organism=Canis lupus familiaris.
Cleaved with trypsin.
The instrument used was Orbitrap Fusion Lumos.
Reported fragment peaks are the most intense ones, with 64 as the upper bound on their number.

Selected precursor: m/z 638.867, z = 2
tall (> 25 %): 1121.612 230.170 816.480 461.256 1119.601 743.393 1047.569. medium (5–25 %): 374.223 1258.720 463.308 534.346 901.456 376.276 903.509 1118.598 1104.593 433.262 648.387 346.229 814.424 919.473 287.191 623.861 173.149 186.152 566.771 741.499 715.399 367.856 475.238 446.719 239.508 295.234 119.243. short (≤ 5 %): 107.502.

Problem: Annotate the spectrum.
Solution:
mz,ion
376.276,y1 +K[TMT6plex]
463.308,y2 +S
534.346,y3 +A
648.387,y4 +N
816.480,y6 +PA
903.509,y7 +S
287.191,b1 +[TMT6plex]-G
374.223,b2 +S
461.256,b3 +S
743.393,b6 +PAN
814.424,b7 +A
901.456,b8 +S
346.229,a2
433.262,a3
230.170,cleaved tag

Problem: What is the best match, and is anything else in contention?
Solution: [TMT6plex]-GSSPANASK[TMT6plex] - 99%

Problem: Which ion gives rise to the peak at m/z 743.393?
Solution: The annotation at m/z 743.393 is b6, which stands for the first 6 residues (GSSPAN), charge 1+.